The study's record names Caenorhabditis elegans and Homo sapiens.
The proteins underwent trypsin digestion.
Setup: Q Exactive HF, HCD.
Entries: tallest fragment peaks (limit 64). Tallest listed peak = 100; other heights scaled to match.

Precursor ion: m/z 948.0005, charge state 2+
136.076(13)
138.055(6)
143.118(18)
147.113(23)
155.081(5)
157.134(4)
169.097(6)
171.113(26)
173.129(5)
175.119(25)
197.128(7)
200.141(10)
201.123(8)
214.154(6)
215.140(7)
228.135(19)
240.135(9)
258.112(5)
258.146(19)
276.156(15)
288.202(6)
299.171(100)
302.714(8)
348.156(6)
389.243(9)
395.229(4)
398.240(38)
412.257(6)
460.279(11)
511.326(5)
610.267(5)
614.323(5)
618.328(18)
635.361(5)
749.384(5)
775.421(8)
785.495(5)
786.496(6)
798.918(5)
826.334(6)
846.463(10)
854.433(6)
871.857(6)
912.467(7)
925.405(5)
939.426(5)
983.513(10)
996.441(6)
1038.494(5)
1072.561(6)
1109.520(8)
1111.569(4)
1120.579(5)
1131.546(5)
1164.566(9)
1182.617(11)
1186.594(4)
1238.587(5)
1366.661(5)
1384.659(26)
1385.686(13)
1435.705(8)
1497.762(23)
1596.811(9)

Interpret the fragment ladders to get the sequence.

The 2+ precursor ion, m/z 948.0005, has neutral mass 1893.986 Da.

y ladder as read from the C-terminus, with water plus a proton (19.018) as the base:
y1 147.113: +128.095 = K
y2 276.156: +129.043 = E
y3 389.243: +113.087 = L/I
y4 460.279: +71.036 = A
y 775.421: +315.142 = residues not identified by this step
y 846.463: +71.042 = A
y 983.513: +137.050 = H
y 1111.569: +128.056 = Q
y 1182.617: +71.048 = A
y 1384.659: +202.042 = a gap, perhaps D + S
y 1497.762: +113.103 = L/I
y 1596.811: +99.049 = V
What remains between the final y ion and the whole peptide (MH+)? 298.18 = residues not identified by this step

The b ions, taken from the N-terminus, build up from a proton (1.007):
b2 171.113: +170.106 = a gap, perhaps A + V, or G + L/I
b3 299.171: +128.058 = Q
b4 398.240: +99.069 = V
b5 511.326: +113.086 = L/I
b 912.467: +401.141 = residues not identified by this step
b 1120.579: +208.112 = a gap, perhaps A + H
b 1435.705: +315.126 = a gap, perhaps E + W

The steps fix <gap 170.106>QVL<gap 202.042>AQHA<gap 315.126>ALEK, where a mass stands for residues that they leave open. Mass does not tell L from I, so L stands for either.

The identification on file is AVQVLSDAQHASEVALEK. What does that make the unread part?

Gap 170.106 -> AV (170.106)
Gap 202.042 -> SD (202.059)
Gap 315.126 -> SEV (315.143)
Total: 1893.980 Da calculated, 1893.986 Da from the precursor.

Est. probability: 99%
Matched peaks:
147.113 y1
276.156 y2
389.243 y3
460.279 y4
775.421 y7
846.463 y8
983.513 y9
1111.569 y10
1182.617 y11
1384.659 y13
1497.762 y14
749.384 y14^2
1596.811 y15
798.918 y15^2
171.113 b2
299.171 b3
398.240 b4
511.326 b5
912.467 b9
1120.579 b11
1435.705 b14
258.146 y2-H2O
1366.661 y13-H2O
854.433 y16-NH3^2
143.118 a2
173.129 int(LS-CO)
200.141 int(VQ-CO)
201.123 int(LS)
228.135 int(VQ)